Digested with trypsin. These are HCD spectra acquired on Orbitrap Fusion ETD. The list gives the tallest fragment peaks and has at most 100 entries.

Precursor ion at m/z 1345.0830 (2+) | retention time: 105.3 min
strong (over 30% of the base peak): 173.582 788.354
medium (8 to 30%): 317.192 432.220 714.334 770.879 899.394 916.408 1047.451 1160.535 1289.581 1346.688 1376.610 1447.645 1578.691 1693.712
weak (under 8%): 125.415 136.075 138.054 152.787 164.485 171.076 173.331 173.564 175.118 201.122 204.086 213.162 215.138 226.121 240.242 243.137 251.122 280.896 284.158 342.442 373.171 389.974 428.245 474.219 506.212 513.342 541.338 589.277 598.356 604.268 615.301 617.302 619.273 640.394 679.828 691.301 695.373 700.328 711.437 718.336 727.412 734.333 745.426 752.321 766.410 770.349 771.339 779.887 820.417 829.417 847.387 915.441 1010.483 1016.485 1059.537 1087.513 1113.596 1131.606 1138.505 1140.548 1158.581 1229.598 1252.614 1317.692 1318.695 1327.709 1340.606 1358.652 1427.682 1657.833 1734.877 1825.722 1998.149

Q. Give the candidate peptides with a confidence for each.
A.
1. MFTSGIDLMDMASELMQPSGDDAAR: 99%

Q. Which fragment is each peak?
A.
175.118 y1
251.122 a2
317.192 y3
373.171 SGID internal
432.220 y4
506.212 b5-H2O
604.268 y6
691.301 y7
752.321 b7
770.349 y8-H2O
788.354 y8
899.394 y9-NH3
916.408 y9
1047.451 y10
1160.535 y11
1289.581 y12
1376.610 y13
1447.645 y14
1578.691 y15
1693.712 y16

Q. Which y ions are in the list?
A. y1, y3, y4, y6, y7, y8, y9, y10, y11, y12, y13, y14, y15 and y16.

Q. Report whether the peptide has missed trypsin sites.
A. The peptide contains none.

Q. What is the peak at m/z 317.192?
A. Peak m/z 317.192 -> y3: the last 3 residues (AAR), charge 1+.

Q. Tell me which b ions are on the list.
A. b7.